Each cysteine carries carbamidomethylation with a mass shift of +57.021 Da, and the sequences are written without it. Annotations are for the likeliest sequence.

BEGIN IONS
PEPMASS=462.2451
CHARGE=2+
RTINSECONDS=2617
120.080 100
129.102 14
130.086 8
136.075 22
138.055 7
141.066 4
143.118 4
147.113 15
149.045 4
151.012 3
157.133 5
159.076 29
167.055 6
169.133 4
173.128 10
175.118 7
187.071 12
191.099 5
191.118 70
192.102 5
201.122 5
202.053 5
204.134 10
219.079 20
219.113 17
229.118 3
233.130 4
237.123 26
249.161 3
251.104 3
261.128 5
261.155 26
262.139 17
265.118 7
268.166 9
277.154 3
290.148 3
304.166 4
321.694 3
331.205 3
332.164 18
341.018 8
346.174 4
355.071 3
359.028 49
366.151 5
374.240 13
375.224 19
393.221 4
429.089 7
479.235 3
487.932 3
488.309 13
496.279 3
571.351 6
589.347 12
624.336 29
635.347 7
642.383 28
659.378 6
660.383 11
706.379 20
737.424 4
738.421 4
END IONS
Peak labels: y1 = 147.113 | y2 = 204.134 | y3 = 261.155 | y4 = 374.240 | y6 = 624.336 | y7 = 737.424 | b2 = 187.071 | y1-H2O = 129.102 | y1-NH3 = 130.086 | a2 = 159.076 | imm. Y = 136.075
Likeliest peptide: DAIYSLGGK (confidence 99%)
Mods: none
Elemental formula: C41H66N10O14
Theoretical neutral mass: 922.4760 Da
Error: -0.4 ppm
Bonds covered: 6 of 8
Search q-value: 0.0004
Protein's organism: Homo sapiens
Observed mass: 922.476 Da

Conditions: The sample was taken from Homo sapiens. Sample conditions: strain: OSU-CLL; material: cells; treatment: alkyne-tagged analog 19; time: 2 h; extract: click-chemistry biotin azide streptavidin pull-down, tryptic digest. Proteolytic enzyme: trypsin. Run on Orbitrap Fusion Lumos, fragmented with HCD.